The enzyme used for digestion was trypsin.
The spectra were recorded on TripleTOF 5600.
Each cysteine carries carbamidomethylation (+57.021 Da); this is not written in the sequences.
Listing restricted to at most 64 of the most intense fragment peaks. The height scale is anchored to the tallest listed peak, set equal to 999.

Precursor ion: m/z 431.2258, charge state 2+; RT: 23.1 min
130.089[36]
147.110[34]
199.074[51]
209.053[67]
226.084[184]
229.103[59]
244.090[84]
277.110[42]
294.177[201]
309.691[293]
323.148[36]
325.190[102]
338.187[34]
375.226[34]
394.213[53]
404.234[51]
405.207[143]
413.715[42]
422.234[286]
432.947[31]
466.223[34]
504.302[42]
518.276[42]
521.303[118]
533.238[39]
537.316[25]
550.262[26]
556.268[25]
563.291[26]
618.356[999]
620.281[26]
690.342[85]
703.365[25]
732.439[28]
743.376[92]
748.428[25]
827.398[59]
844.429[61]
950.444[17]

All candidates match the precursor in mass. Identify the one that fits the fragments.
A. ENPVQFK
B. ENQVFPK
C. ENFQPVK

Candidate A, ENPVQFK. Tally of matched b and y ions: 5 for A, 2 for B and 2 for C.

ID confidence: 99%
Annotation: {"618.36": "y_5", "422.23": "y_3", "294.18": "y_2", "226.08": "b_2-H2O", "405.21": "y_3-NH3", "521.30": "y_4", "244.09": "b_2", "147.11": "y_1", "550.26": "b_5-H2O"}